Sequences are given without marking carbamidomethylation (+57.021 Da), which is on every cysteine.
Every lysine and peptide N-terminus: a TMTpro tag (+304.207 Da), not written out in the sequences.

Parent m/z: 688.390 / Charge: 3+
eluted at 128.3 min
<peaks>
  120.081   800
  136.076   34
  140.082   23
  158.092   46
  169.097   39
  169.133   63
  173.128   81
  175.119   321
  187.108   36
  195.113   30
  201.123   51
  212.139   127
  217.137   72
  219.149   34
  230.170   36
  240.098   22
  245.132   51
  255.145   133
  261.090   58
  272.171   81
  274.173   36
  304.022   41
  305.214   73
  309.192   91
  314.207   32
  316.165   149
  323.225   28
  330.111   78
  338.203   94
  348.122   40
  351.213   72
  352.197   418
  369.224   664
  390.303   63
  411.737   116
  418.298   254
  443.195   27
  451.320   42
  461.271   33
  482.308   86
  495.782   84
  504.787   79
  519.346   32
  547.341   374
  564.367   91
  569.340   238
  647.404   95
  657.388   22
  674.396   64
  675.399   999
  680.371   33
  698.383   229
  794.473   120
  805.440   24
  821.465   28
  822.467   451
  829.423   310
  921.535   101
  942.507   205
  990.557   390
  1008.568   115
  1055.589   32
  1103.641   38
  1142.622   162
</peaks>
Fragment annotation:
* 120.081 = immonium F
* 158.092 = y_1-NH3
* 169.097 = VS-H2O internal
* 173.128 = SI-CO internal
* 175.119 = y_1
* 187.108 = VS internal
* 195.113 = PP internal
* 201.123 = SI internal
* 217.137 = LM-CO internal
* 245.132 = LM internal
* 255.145 = y_2-NH3
* 261.090 = ME internal
* 272.171 = y_2
* 305.214 = tag ion
* 314.207 = SIL internal
* 330.111 = MES-H2O internal
* 348.122 = MES internal
* 351.213 = y_3-H2O
* 352.197 = y_3-NH3
* 369.224 = y_3
* 390.303 = a_1
* 418.298 = b_1
* 482.308 = y_4
* 519.346 = a_2
* 547.341 = b_2
* 569.340 = y_5
* 647.404 = a_3
* 657.388 = b_3-H2O
* 675.399 = b_3
* 680.371 = y_6-H2O
* 698.383 = y_6
* 794.473 = a_4
* 805.440 = b_4-NH3
* 822.467 = b_4
* 829.423 = y_7
* 921.535 = b_5
* 942.507 = y_8
* 990.557 = b_6-H2O
* 1008.568 = b_6
* 1055.589 = y_9
* 1103.641 = b_7-H2O
* 1142.622 = y_10
Peptide call: LEQFVSILMESIPPR
Confidence: secure, 99%
Molecular formula: C88[13C]7H156N20[15N]2O26S
Intensity explained: 85%
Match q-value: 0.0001
Species: Rattus norvegicus
Residues the ladder does not order: none

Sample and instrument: Sample source (organism): Rattus norvegicus. Conditions of this sample: strain: Wistar (RjHan:WI), male; material: liver; fraction: 2. Digestion of the proteins employed trypsin. Instrument = Q Exactive HF; fragmentation = HCD.